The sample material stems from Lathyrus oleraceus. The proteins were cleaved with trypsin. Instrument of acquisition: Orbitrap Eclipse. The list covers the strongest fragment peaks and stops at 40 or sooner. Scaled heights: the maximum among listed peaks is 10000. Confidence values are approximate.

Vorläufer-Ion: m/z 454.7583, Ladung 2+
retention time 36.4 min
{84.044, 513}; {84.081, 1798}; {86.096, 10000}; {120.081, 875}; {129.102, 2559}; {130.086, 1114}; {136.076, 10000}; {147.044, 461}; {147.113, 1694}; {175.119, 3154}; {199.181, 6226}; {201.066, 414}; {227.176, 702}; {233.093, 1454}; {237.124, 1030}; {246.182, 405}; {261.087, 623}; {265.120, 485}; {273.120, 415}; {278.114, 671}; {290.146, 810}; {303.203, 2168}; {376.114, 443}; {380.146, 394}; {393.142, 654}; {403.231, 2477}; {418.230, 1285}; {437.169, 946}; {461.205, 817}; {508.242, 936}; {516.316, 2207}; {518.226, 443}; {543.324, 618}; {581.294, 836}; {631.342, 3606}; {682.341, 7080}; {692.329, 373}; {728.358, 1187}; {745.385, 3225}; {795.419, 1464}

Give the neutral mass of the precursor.
It is 907.502 Da, since (m/z − 1.00728) × 2 gives that value.

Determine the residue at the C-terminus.
Lysine, K.

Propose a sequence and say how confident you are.
LITYDGVK
Reliability: near certain, 99%
Competing matches: none

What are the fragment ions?
84.081,Imm-K-NH3
86.096,Imm-L/I
129.102,y1-H2O
130.086,y1-NH3
136.076,Imm-Y
147.113,y1
199.181,a2
227.176,b2
237.124,internal TY-CO
246.182,y2
265.120,internal TY
303.203,y3
380.146,internal TYD
418.230,y4
437.169,internal TYDG
581.294,y5
682.341,y6
795.419,y7

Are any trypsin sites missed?
No site was missed.

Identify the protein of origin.
Aminomethyltransferase folate-binding domain-containing protein (KIW84_071604, A0A9D4VJ71, Pisum sativum), residues 328 to 335.

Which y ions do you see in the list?
y1, y2, y3, y4, y5, y6 and y7.